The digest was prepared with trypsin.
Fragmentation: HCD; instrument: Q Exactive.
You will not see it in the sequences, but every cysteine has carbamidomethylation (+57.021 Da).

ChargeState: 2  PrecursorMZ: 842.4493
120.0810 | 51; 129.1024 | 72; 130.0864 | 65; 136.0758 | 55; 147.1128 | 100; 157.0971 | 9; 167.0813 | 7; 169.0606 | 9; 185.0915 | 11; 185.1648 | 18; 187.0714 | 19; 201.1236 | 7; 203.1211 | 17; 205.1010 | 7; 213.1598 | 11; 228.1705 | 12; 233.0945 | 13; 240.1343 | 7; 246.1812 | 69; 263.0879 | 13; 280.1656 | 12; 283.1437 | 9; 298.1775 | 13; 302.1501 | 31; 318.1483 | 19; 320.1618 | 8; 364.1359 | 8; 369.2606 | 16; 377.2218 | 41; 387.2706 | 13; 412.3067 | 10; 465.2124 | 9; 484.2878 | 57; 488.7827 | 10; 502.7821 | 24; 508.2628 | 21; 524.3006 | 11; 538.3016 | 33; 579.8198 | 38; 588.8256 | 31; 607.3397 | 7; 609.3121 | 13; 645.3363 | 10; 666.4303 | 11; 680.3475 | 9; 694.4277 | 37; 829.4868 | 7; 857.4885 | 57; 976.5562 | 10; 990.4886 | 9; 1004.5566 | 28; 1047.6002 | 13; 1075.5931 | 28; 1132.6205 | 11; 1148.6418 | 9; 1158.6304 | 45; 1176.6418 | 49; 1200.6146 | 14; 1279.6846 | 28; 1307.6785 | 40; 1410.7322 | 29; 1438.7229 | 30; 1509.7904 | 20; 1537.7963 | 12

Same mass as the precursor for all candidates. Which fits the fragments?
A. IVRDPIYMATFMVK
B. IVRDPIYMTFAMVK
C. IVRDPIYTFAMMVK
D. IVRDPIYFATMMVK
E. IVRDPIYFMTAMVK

Which one? D, IVRDPIYFATMMVK. b and y ions with a match: 14 for A, 13 for B, 16 for C, 22 for D and 16 for E.

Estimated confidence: 0.99
Labelled peaks: imm F = 120.0810, y1-18 = 129.1024, y1-17 = 130.0864, imm Y = 136.0758, y1 = 147.1128, a2 = 185.1648, TM-28 internal = 205.1010, b2 = 213.1598, y2-18 = 228.1705, TM internal = 233.0945, y2 = 246.1812, MM internal = 263.0879, FAT-18 internal = 302.1501, FAT internal = 320.1618, TMM internal = 364.1359, b3 = 369.2606, y3 = 377.2218, b4 = 484.2878, b8^2 = 502.7821, y4 = 508.2628, b9^2 = 538.3016, b10-18^2 = 579.8198, b10^2 = 588.8256, y5 = 609.3121, b11-18^2 = 645.3363, a6 = 666.4303, y6 = 680.3475, b6 = 694.4277, b7 = 857.4885, a8 = 976.5562, y8 = 990.4886, b8 = 1004.5566, a9 = 1047.6002, b9 = 1075.5931, a10 = 1148.6418, b10-18 = 1158.6304, b10 = 1176.6418, y10 = 1200.6146, a11 = 1279.6846, b11 = 1307.6785, a12 = 1410.7322, b12 = 1438.7229, a13 = 1509.7904, b13 = 1537.7963